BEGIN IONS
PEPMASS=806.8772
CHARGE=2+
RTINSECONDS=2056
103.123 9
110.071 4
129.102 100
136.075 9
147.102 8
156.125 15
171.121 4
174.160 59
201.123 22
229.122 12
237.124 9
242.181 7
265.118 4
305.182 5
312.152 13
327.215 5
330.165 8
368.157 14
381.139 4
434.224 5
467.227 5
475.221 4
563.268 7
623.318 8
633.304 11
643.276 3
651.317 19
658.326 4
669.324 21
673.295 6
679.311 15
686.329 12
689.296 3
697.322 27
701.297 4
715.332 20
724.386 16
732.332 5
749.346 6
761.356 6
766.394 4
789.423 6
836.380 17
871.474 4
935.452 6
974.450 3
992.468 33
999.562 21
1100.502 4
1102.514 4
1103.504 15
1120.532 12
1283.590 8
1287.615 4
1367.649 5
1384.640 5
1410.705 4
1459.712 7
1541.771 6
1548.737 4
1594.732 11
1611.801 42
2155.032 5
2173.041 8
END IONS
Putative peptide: DITYQGVSWEEGTK
Reliability: firm, 99%
Mods: none | Molecular formula: C71H105N17O26 | Precursor mass error: -1.1 ppm | Share of listed intensity explained: 37% | Bonds covered: 10 of 13 | Observed mass: 1611.740 Da | Residues the ladder does not order: D1-I2, G12-K14
Annotated peaks:
  129.102 y1-H2O
  136.075 Y immonium
  201.123 a2
  305.182 y3
  312.152 b3-H2O
  330.165 b3
  434.224 y4
  475.221 b4-H2O
  563.268 y5
  749.346 y6
  836.380 y7
  935.452 y8
  974.450 y9-H2O
  992.468 y9
  1102.514 y10-H2O
  1103.504 y10-NH3
  1120.532 y10
  1283.590 y11
  1384.640 y12

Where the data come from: Proteolysis: trypsin.